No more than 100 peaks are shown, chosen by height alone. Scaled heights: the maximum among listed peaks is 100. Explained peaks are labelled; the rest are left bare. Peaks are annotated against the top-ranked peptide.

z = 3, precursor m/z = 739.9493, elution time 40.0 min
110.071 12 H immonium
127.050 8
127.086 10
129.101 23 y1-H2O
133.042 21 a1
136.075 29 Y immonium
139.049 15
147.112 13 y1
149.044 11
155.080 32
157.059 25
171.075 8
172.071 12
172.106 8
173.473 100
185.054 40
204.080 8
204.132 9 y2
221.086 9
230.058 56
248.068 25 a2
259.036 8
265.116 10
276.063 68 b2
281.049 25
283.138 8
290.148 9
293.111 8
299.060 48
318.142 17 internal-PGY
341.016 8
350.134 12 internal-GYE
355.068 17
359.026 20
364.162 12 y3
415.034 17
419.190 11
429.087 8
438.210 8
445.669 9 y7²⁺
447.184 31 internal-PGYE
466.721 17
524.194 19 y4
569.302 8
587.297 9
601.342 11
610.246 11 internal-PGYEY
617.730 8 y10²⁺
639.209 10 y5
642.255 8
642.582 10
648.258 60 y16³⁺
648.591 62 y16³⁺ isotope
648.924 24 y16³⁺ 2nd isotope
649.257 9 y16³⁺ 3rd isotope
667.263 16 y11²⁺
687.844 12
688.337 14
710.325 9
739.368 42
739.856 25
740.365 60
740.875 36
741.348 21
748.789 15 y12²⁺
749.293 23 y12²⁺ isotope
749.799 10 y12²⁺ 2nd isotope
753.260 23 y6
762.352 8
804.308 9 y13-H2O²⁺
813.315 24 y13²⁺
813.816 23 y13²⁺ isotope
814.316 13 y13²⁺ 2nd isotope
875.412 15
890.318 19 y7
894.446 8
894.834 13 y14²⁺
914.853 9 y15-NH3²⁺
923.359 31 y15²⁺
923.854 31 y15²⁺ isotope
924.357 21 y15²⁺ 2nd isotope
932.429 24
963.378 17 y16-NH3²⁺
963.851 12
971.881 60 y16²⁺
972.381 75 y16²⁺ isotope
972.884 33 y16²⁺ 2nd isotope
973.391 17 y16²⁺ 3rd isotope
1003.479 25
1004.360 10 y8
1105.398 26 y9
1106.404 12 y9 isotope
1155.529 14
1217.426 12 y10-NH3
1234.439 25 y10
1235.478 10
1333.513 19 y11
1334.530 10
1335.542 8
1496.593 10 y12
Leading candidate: C[+57.0215]DPGYEYVETNHNDC[+57.0215]C[+57.0215]GK (99%)
Mods: carbamidomethylation on C1, carbamidomethylation on C15 and carbamidomethylation on C16
Bond coverage: 16 of 17
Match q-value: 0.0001
Precursor neutral mass: 2216.826 Da

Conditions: The specimen is from Labeo rohita. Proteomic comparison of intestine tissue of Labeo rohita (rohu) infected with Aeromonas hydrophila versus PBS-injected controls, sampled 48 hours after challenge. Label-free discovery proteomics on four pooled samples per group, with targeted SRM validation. Protease: trypsin. Tandem mass spectra were obtained on Orbitrap Fusion by means of HCD fragmentation.